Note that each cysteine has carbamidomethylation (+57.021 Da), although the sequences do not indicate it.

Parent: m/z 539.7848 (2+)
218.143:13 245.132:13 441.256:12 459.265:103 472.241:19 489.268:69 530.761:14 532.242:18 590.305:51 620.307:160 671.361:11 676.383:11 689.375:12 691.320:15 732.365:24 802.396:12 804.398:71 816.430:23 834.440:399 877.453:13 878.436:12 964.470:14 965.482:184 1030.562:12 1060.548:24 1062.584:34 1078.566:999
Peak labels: [(489.268, "y4"), (620.307, "y5 +M"), (834.440, "y6 +K[+86.0368]"), (965.482, "y7 +M"), (245.132, "b2 +LM"), (459.265, "b3 +K[+86.0368]"), (590.305, "b4 +M"), (689.375, "b5 +V"), (804.398, "b6 +D"), (472.241, "y4-NH3"), (816.430, "y6-H2O"), (441.256, "b3-H2O"), (671.361, "b5-H2O"), (1078.566, "precursor")]
Rank 1: LMK[+86.0368]MVDQK (highly likely, 90%)
Mods: hydroxyisobutyrylation on K3; Formula: C46H83N11O14S2; Precursor error: -1.1 ppm; Matched intensity: 91%; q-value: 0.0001; Order not fixed by the main ion series: Q7-K8

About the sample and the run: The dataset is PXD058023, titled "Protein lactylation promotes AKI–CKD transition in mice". Sample source (organism): Mus musculus. Conditions of this sample: material: kidney. The digesting enzyme was trypsin. The mass spectrometer used for acquisition was timsTOF Pro. Note that fragments of known charge are reported as if singly charged.